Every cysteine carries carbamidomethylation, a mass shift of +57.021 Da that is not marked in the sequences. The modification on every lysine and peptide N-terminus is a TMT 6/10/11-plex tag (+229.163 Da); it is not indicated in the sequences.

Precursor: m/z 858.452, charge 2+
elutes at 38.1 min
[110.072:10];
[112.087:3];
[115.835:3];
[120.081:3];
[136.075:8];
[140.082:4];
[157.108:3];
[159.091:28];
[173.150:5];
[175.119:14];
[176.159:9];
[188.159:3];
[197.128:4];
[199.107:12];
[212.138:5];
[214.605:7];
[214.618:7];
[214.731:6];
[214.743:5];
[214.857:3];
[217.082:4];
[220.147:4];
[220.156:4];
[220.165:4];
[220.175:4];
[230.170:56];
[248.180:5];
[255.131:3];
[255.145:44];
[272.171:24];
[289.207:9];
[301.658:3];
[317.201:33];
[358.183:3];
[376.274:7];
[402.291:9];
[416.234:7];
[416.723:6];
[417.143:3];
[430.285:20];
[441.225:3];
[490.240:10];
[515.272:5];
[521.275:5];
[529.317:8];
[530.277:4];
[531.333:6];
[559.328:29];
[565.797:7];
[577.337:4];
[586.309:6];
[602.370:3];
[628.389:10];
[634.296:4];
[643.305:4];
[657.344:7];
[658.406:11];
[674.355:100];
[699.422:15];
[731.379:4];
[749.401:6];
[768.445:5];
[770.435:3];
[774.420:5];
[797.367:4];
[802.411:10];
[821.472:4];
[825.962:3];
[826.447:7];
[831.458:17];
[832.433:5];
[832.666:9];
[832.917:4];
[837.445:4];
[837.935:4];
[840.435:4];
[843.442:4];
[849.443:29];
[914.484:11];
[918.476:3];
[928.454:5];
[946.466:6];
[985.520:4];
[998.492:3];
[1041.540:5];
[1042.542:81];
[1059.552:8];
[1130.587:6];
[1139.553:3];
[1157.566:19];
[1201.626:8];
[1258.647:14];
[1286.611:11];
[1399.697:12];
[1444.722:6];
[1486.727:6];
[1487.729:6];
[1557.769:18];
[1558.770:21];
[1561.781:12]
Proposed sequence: SLEN[Deamidated]GAGSIAAGWPR, confident, 99%
Modified residues: deamidation on N4; Chemical formula: C72[13C]4H119N20[15N]O24; Calculated mass: 1714.8841 Da; Explained intensity: 64%; Bond coverage: 13 of 14; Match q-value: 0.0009; Neutral mass: 1714.889 Da
Peak assignments: 175.12 (y1), 272.17 (y2), 515.27 (y4), 586.31 (y5), 657.34 (y6), 770.44 (y7), 914.48 (y9), 985.52 (y10), 1042.54 (y11), 1157.57 (y12), 1286.61 (y13), 1399.70 (y14), 317.20 (b1), 430.29 (b2), 559.33 (b3), 674.36 (b4), 731.38 (b5), 802.41 (b6), 946.47 (b8), 1059.55 (b9), 1130.59 (b10), 1201.63 (b11), 1258.65 (b12), 1444.72 (b13), 157.11 (y1-H2O), 255.15 (y2-NH3), 441.23 (y3-NH3), 840.44 (y8-NH3), 1139.55 (y12-H2O), 928.45 (b8-H2O), 1041.54 (b9-H2O), 289.21 (a1), 402.29 (a2), 531.33 (a3), 774.42 (a6), 918.48 (a8), 849.44 (precursor-H2O^2), 112.09 (imm R-NH3), 159.09 (imm W), 230.17 (tag ion)

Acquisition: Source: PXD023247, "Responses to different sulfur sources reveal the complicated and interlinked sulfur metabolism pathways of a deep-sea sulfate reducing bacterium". The sample was taken from Oceanidesulfovibrio marinus. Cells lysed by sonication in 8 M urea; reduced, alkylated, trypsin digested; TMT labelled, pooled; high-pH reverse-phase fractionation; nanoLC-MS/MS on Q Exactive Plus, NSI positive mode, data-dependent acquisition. Recorded for this sample: run type: fraction series; strain: CS1; material: cells. Peptides were generated by digestion with trypsin. Run on Q Exactive Plus, fragmented with HCD.